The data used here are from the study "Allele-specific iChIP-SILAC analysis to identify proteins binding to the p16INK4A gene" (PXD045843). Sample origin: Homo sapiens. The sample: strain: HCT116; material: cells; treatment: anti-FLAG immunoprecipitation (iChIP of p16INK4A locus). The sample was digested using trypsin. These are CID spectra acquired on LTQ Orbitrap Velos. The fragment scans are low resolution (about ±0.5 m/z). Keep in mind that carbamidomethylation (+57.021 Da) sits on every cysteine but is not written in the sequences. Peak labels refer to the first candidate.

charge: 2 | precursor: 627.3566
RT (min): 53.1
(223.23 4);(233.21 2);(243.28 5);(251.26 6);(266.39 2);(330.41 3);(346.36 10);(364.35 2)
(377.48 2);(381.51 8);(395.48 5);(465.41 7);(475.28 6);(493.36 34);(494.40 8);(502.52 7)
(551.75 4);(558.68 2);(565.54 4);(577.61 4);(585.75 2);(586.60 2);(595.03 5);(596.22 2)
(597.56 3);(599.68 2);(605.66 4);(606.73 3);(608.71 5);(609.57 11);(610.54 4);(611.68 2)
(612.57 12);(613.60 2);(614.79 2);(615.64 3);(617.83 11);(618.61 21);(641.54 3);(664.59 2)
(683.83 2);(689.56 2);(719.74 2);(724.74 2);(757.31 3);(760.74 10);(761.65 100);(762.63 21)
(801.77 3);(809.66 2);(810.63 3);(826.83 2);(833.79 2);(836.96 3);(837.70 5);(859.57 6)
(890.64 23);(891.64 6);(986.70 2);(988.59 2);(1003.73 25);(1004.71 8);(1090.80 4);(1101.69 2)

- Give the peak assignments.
  y2 (266.39); y3 (395.48); y4 (494.40); y5 (565.54); y6 (664.59); y7 (761.65); y8 (890.64); y9 (1003.73); y9^2 (502.52); y10 (1090.80); b2 (251.26); b3 (364.35); b4 (493.36); b6 (689.56); b8 (859.57); b9 (988.59); b10 (1101.69); y9-NH3 (986.70); b2-H2O (233.21); b3-H2O (346.36); b4-H2O (475.28); a2 (223.23); a4 (465.41); prec-H2O^2 (618.61); y7 isotope (762.63); y8 isotope (891.64); y9 isotope (1004.71)

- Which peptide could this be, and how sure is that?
  YSLEPVAVELK[+6.0201]
Reliability: 0.99
Next best: nothing close

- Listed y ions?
  y2, y3, y4, y5, y6, y7, y8, y9 and y10.